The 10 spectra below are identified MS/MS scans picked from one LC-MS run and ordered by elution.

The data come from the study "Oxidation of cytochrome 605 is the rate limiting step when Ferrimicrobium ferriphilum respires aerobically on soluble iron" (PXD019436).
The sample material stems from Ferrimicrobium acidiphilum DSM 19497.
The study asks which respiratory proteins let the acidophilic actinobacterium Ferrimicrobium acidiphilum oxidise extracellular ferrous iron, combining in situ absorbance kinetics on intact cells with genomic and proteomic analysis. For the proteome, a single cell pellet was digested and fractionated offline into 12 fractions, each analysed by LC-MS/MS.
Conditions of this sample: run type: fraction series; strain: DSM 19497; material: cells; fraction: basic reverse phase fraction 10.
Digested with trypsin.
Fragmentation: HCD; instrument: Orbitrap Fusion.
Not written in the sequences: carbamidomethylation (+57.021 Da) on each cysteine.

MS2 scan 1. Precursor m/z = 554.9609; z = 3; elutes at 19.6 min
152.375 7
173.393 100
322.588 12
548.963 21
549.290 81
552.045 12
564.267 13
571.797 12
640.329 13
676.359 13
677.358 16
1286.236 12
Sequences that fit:
#1 QALAHSGLAHITNSSR [0.90]
Protein's organism: Ferrimicrobium acidiphilum | Stretches of unproven order: Q1-A4, S6-H10, T12-R16
Peak assignments: 548.963 precursor-H2O+++ | 549.290 precursor-NH3+++ | 564.267 y5+ | 571.797 y11++ | 640.329 y12++ | 677.358 y6+

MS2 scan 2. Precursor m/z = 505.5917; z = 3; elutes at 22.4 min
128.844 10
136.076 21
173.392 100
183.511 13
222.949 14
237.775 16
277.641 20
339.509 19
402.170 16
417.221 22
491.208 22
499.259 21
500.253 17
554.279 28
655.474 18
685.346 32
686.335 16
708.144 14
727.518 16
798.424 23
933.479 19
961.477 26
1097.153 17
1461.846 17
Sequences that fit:
#1 RNVEWLYHNGAR [0.90]
Protein's organism: Ferrimicrobium acidiphilum | Stretches of unproven order: R1-E4, N9-R12
Peak assignments: 136.076 immonium Y | 277.641 y5++ | 417.221 y4+ | 499.259 b4+ | 554.279 y5+ | 685.346 b5+ | 798.424 b6+ | 961.477 b7+

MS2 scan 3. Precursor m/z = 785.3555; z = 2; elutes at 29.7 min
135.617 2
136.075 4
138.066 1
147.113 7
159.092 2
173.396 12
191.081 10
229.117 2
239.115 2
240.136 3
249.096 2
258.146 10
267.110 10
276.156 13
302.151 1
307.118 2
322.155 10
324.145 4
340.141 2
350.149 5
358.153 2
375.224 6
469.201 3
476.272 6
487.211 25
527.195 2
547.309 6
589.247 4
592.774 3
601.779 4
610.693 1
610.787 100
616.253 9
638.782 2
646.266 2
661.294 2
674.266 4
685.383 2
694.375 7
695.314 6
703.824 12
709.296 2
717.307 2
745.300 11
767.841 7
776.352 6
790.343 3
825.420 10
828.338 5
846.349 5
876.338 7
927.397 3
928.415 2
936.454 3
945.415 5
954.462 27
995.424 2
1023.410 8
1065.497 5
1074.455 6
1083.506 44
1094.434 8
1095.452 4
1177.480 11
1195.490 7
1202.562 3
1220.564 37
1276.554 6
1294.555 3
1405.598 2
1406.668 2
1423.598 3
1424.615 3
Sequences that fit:
#1 YWHEEMFATVEK [0.99]
Protein's organism: Ferrimicrobium acidiphilum | Stretches of unproven order: none
Peak assignments: 136.075 immonium Y | 147.113 y1+ | 159.092 immonium W | 229.117 VE internal | 239.115 HE-CO internal | 249.096 HE-H2O internal | 258.146 y2-H2O+ | 267.110 HE internal | 276.156 y2+ | 322.155 a2+ | 324.145 WH internal | 350.149 b2+ | 375.224 y3+ | 469.201 b3-H2O+ | 476.272 y4+ | 487.211 b3+ | 527.195 HEEM internal | 547.309 y5+ | 589.247 b9-H2O++ | 601.779 y10-H2O++ | 610.787 y10++ | 616.253 b4+ | 638.782 b10-H2O++ | 694.375 y6+ | 695.314 y11-NH3++ | 703.824 y11++ | 745.300 b5+ | 776.352 precursor-H2O++ | 825.420 y7+ | 876.338 b6+ | 936.454 y8-H2O+ | 954.462 y8+ | 1023.410 b7+ | 1065.497 y9-H2O+ | 1083.506 y9+ | 1094.434 b8+ | 1177.480 b9-H2O+ | 1195.490 b9+ | 1202.562 y10-H2O+ | 1220.564 y10+ | 1276.554 b10-H2O+ | 1294.555 b10+ | 1405.598 b11-H2O+ | 1423.598 b11+

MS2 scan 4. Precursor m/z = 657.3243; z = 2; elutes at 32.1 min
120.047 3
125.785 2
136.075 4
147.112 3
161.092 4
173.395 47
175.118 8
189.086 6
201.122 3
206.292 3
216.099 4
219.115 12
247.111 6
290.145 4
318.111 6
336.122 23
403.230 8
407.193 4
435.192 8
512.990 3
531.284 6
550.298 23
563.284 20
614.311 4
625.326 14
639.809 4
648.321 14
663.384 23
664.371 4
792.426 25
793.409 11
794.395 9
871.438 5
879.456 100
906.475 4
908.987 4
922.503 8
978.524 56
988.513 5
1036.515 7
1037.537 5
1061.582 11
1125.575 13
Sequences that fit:
#1 STM[+15.9949]VSEIFLDR [0.99]
Protein's organism: Ferrimicrobium acidiphilum | Stretches of unproven order: S1-T2
Peak assignments: 161.092 a2+ | 175.118 y1+ | 189.086 b2+ | 219.115 M[+15.9949]V-CO internal | 247.111 M[+15.9949]V internal | 290.145 y2+ | 318.111 b3-H2O+ | 336.122 b3+ | 403.230 y3+ | 407.193 a4+ | 435.192 b4+ | 531.284 y9-CH4SO++ | 550.298 y4+ | 563.284 y9++ | 625.326 precursor-CH4SO++ | 648.321 precursor-H2O++ | 663.384 y5+ | 792.426 y6+ | 879.456 y7+ | 978.524 y8+

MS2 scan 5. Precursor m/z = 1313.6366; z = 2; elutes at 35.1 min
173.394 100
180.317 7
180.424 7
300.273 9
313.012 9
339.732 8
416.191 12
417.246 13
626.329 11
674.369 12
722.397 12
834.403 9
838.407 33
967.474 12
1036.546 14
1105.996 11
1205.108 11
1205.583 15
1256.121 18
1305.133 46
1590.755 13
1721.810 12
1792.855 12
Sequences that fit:
#1 DSGRPLPDVVGQESNGLACAWQAAK [0.90]
Protein's organism: Ferrimicrobium acidiphilum | Stretches of unproven order: S2-R4, P5-L6, P7-D8, G11-A18, A20-W21, Q22-K25
Peak assignments: 416.191 b4+ | 417.246 y4+ | 626.329 b6+ | 674.369 y6+ | 834.403 y7+ | 838.407 b8+ | 1036.546 b10+ | 1256.121 y24++ | 1305.133 precursor-NH3++ | 1590.755 y15+ | 1792.855 b18+

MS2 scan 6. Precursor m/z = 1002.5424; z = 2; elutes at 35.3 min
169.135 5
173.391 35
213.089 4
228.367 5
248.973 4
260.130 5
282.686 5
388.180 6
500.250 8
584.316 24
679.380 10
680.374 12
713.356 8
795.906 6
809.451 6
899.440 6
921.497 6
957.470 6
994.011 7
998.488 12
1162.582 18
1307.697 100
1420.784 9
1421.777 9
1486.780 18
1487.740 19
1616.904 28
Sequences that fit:
#1 ATNTPVLPLVVADEPPSQR [0.90]
Protein's organism: Ferrimicrobium acidiphilum | Stretches of unproven order: A1-T4, P5-L7, P8-V10, V11-D13, P15-R19
Peak assignments: 388.180 b4+ | 584.316 y5+ | 679.380 b7-H2O+ | 680.374 b7-NH3+ | 713.356 y6+ | 994.011 precursor-NH3++ | 998.488 y9+ | 1307.697 y12+ | 1420.784 b14+ | 1421.777 b14+ isotope | 1616.904 y15+

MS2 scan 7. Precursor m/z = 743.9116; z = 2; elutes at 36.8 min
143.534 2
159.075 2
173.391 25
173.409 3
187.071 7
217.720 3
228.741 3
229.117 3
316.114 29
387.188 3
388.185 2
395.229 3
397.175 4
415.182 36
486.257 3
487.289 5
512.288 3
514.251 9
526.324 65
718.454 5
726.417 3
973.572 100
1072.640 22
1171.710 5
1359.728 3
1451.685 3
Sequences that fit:
#1 DAEVVPSAPIIFTK [0.90]
Protein's organism: Ferrimicrobium acidiphilum | Stretches of unproven order: D1-A2, P6-A8, P9-I11, F12-K14
Peak assignments: 159.075 a2+ | 187.071 b2+ | 229.117 EV internal | 316.114 b3+ | 387.188 a4+ | 395.229 y3+ | 397.175 b4-H2O+ | 415.182 b4+ | 486.257 a5+ | 487.289 y9++ | 514.251 b5+ | 718.454 y6+ | 973.572 y9+ | 1072.640 y10+ | 1171.710 y11+

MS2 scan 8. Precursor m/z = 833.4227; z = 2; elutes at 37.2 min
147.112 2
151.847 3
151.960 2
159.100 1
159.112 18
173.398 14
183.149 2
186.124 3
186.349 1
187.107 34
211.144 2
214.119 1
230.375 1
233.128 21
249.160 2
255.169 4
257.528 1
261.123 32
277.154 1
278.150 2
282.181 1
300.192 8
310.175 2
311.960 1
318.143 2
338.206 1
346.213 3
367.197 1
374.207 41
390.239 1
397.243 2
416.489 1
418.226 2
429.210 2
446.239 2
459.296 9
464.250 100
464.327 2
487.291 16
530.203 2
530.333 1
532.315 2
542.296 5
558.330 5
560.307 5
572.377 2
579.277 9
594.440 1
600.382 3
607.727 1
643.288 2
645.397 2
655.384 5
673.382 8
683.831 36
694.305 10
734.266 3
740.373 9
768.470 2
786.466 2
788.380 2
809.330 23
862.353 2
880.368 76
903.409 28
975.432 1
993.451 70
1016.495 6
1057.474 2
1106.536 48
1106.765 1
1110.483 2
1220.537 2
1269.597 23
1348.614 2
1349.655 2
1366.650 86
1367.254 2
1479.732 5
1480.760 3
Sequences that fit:
#1 SVLPYLIADDDPGYK [0.99]
Protein's organism: Ferrimicrobium acidiphilum | Stretches of unproven order: S1-V2
Peak assignments: 147.112 y1+ | 159.112 a2+ | 183.149 LP-CO internal | 187.107 b2+ | 211.144 LP internal | 233.128 PY-CO internal | 249.160 YL-CO internal | 261.123 PY internal | 277.154 YL internal | 282.181 b3-H2O+ | 300.192 b3+ | 310.175 y2+ | 318.143 PGY internal | 367.197 y3+ | 374.207 LPY internal | 390.239 YLI internal | 397.243 b4+ | 446.239 y4-H2O+ | 464.250 y4+ | 487.291 LPYL internal | 532.315 a5+ | 542.296 b5-H2O+ | 558.330 PYLIA internal | 560.307 b5+ | 579.277 y5+ | 655.384 b6-H2O+ | 683.831 y12++ | 694.305 y6+ | 740.373 y13++ | 768.470 b7-H2O+ | 809.330 y7+ | 862.353 y8-H2O+ | 880.368 y8+ | 975.432 y9-H2O+ | 993.451 y9+ | 1106.536 y10+ | 1269.597 y11+ | 1366.650 y12+ | 1479.732 y13+

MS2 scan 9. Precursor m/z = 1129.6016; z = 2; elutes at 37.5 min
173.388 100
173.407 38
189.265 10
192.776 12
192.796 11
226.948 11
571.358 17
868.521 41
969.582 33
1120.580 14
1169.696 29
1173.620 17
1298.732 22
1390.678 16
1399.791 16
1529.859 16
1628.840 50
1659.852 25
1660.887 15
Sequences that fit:
#1 KIDIEMETESLTPISPLSVR [0.90]
Protein's organism: Ferrimicrobium acidiphilum | Stretches of unproven order: K1-E5, M6-E7, S10-L11, P13-S15, P16-R20
Peak assignments: 571.358 y5+ | 868.521 y8+ | 969.582 y9+ | 1120.580 precursor-H2O++ | 1169.696 y11+ | 1298.732 y12+ | 1390.678 b12+ | 1399.791 y13+ | 1659.852 y15+

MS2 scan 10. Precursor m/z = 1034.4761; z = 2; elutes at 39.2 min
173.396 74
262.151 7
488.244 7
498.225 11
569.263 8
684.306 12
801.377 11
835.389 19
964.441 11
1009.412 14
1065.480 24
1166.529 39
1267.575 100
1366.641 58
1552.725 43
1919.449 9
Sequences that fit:
#1 EGESLWVTTTEGAQMWSR [0.90]
Protein's organism: Ferrimicrobium acidiphilum | Stretches of unproven order: E1-L5, T10-E11, G12-W16, S17-R18
Peak assignments: 262.151 y2+ | 498.225 b5-H2O+ | 684.306 b6-H2O+ | 801.377 b7+ | 835.389 y7+ | 1065.480 y9+ | 1166.529 y10+ | 1267.575 y11+ | 1366.641 y12+ | 1552.725 y13+